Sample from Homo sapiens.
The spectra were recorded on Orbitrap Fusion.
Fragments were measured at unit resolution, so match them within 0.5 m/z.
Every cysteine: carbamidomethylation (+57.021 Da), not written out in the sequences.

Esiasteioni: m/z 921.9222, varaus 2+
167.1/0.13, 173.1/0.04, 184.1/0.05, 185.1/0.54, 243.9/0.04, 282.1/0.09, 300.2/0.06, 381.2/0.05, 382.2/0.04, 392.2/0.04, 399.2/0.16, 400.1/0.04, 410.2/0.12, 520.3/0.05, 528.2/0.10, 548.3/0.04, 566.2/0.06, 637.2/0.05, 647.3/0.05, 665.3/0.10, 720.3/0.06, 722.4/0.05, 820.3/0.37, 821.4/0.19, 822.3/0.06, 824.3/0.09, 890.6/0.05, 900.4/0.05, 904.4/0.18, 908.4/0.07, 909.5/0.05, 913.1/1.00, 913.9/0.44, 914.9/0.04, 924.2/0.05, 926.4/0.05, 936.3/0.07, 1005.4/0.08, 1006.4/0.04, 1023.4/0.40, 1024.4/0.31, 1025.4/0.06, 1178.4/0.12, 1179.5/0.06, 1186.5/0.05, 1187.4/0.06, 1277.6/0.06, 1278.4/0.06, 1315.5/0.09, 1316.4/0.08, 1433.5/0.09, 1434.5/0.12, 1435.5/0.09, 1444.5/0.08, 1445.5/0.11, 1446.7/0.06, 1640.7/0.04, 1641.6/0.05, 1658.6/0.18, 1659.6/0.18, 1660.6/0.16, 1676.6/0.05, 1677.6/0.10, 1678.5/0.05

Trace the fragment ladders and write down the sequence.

From precursor m/z 921.9222 and charge 2+, the neutral mass comes to 1841.830 Da.

y series, reading in from the C-terminus, initial value water plus a proton (19.018):
y(n) 185.1: +166.1 = residues not identified by this step
y(n) 300.2: +115.1 = D
y(n) 399.2: +99.0 = V
y(n) 528.2: +129.0 = E
y(n) 820.3: +292.1 = a gap, perhaps E + Y
y(n) 1178.4: +358.1 = residues not identified by this step
y(n) 1277.6: +99.2 = V
y(n) 1433.5: +155.9 = a gap, perhaps R, or G + V
y(n) 1676.6: +243.1 = a gap, perhaps D + K/Q, or E + N, or G + W, or R + S
From: last y ion; to: whole peptide (MH+); difference: 166.2 = residues not identified by this step

b series, reading in from the N-terminus, initial value a proton (1.007):
b(n) 410.2: +409.2 = residues not identified by this step
b(n) 566.2: +156.0 = a gap, perhaps R, or G + V
b(n) 665.3: +99.1 = V
b(n) 722.4: +57.1 = G
b(n) 908.4: +186.0 = a gap, perhaps W, or A + D, or E + G, or S + V
b(n) 1023.4: +115.0 = D
b(n) 1186.5: +163.1 = Y
b(n) 1315.5: +129.0 = E
b(n) 1444.5: +129.0 = E
b(n) 1658.6: +214.1 = a gap, perhaps D + V, or L/I + T
Remaining mass between the last b ion and MH+ - H2O: 166.2 = residues not identified by this step

Putting the steps together: [166.2 Da][243.1 Da][156.0 Da]VG[186.0 Da]DYEEVD[166.1 Da]. This is not a full sequence.

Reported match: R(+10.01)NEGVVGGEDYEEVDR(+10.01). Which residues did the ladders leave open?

166.2 Da is R(+10.01), whose residues add up to 166.109.
243.1 Da is NE, whose residues add up to 243.086.
156.0 Da is GV, whose residues add up to 156.090.
186.0 Da is GE, whose residues add up to 186.064.
166.1 Da is R(+10.01), whose residues add up to 166.109.
The whole peptide comes to 1841.829 Da, against 1841.830 measured.

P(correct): 99%
What each peak is:
y_1: 185.1
y_2: 300.2
y_3: 399.2
y_4: 528.2
y_6: 820.3
y_10: 1178.4
y_11: 1277.6
y_13: 1433.5
y_15: 1676.6
b_3: 410.2
b_5: 566.2
b_6: 665.3
b_7: 722.4
b_9: 908.4
b_10: 1023.4
b_11: 1186.5
b_12: 1315.5
b_13: 1444.5
b_15: 1658.6
y_1-18: 167.1
y_2-18: 282.1
y_3-18: 381.2
b_3-18: 392.2
b_5-18: 548.3
b_6-18: 647.3
b_10-18: 1005.4
b_15-18: 1640.7
b_15-17: 1641.6
a_6: 637.2
p-18^2: 913.1
y_3+i: 400.1
y_6+i: 821.4
b_9+i: 909.5
b_10+i: 1024.4
y_10+i: 1179.5
y_11+i: 1278.4
b_12+i: 1316.4
b_15+i: 1659.6